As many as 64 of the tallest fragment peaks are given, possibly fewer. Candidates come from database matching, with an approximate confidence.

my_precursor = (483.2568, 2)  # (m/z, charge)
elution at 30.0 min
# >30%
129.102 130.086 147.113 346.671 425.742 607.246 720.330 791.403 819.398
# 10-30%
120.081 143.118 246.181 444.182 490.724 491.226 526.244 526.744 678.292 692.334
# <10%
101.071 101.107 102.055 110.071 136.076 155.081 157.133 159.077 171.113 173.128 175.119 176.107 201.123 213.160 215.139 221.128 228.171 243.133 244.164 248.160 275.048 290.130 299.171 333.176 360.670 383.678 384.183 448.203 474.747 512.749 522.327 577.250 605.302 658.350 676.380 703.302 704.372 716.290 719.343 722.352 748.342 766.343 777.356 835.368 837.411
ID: DGRDYLVK
Confidence in the match: 99%
Could also be: nothing close
Mass error: +1.3 ppm; Intensity explained: 61%; Backbone bonds with an ion: 5 of 7; Order taken from the database: G2-D4
Peak assignments: immonium K 101.107, y1-H2O 129.102, y1-NH3 130.086, immonium Y 136.076, y1 147.113, internal LV 213.160, y2-H2O 228.171, y2 246.181, b6(2+) 360.670, y7(2+) 425.742, b4 444.182, precursor-NH3(2+) 474.747, y4 522.327, b5 607.246, a6 692.334, b6-NH3 703.302, b6 720.330, a7 791.403, b7 819.398
Probable second peptide in the scan: KAEGENHVDAVVTEDGEK, 4+, precursor 482.48. Ions: y3 333.176, y4 448.203, y5 577.250, y6 678.292, b7 766.343, y7 777.356

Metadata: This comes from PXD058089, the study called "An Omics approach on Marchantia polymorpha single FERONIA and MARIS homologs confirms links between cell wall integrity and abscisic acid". The sample material stems from Marchantia polymorpha. Experimental condition: run type: fraction series; material: thallus with rhizoids; pooled conditions: Tak-1, Tak-2, Mpfer-1, Mpmri-1; extract: strong cation exchange fractionation; fraction: SCX fraction 6. The protease here was trypsin. For these measurements the instrument was Q Exactive Plus and fragmentation was done by HCD.